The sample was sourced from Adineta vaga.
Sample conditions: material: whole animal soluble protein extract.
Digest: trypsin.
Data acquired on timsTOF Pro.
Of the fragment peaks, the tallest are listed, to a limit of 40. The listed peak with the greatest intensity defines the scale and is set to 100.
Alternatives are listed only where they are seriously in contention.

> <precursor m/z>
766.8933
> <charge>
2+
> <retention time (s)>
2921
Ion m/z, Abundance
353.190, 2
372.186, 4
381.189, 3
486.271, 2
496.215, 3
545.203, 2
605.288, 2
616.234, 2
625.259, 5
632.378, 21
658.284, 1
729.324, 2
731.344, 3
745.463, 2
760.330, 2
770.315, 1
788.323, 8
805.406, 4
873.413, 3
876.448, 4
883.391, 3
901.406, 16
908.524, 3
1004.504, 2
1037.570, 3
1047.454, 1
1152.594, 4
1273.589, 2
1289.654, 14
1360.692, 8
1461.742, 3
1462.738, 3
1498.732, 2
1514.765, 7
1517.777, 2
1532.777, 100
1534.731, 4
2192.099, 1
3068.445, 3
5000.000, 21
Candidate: ATAHDEYIPFQIK - very high
Elemental formula: C71H105N17O21
Theoretical neutral mass: 1531.7671 Da
Error: +3.2 ppm
Bonds covered: 9 of 12
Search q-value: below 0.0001
Neutral mass: 1531.772 Da
Order taken from the database: P9-Q11, I12-K13
Labelled peaks: 381.189 b4, 486.271 int. IPFQ, 496.215 b5, 545.203 int. HDEY, 625.259 b6, 632.378 y5, 745.463 y6, 760.330 a7, 770.315 b7-H2O, 788.323 b7, 873.413 a8, 883.391 b8-H2O, 901.406 b8, 908.524 y7, 1037.570 y8, 1152.594 y9, 1273.589 b11, 1289.654 y10, 1360.692 y11, 1461.742 y12, 1462.738 y12 13C, 1532.777 precursor